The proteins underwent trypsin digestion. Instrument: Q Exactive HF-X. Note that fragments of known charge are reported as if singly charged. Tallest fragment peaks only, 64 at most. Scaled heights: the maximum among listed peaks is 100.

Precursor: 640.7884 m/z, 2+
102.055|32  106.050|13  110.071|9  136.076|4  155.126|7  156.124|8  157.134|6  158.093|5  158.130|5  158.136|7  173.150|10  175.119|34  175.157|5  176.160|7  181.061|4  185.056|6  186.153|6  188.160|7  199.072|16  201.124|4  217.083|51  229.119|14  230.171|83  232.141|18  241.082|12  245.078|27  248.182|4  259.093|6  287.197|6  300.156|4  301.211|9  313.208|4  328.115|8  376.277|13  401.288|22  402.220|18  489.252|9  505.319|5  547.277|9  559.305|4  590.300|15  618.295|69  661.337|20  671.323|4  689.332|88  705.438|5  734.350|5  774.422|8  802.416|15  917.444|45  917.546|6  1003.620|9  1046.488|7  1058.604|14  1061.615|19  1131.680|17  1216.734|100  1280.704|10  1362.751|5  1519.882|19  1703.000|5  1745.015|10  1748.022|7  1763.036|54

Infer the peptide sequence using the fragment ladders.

The uncharged mass of the precursor at m/z 640.7884 (2+) is 1279.562 Da.

Take a proton (1.007) as the start and read the b series from the N-terminus:
b2 402.220: +401.213 = a gap (could be D + G, after taking off the terminal +229.16, in either order)
b3 489.252: +87.032 = S
b4 618.295: +129.043 = E
b5 689.332: +71.037 = A
b6 802.416: +113.084 = L/I
b7 917.444: +115.028 = D
b8 1046.488: +129.044 = E
Last b ion to MH+ minus water: 216.07 = a gap (could be D + T, or E + S, in either order)

From these steps alone: <gap 401.213>SEALDE<gap 216.07>. L = Leu or Ile.

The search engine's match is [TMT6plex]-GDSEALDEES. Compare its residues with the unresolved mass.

- [TMT6plex]-GD: calculated 401.211, observed 401.213
- ES: calculated 216.075, observed 216.07
The peptide's calculated mass is 1279.562 Da.

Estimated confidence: 0.99
Assignments: 102.06 = imm(E); 106.05 = y1; 217.08 = y2-H2O; 230.17 = tag ion; 300.16 = int(ALD); 402.22 = b2; 489.25 = b3; 590.30 = a4; 618.30 = b4; 661.34 = a5; 671.32 = b5-H2O; 689.33 = b5; 774.42 = a6; 802.42 = b6; 917.44 = b7; 1046.49 = b8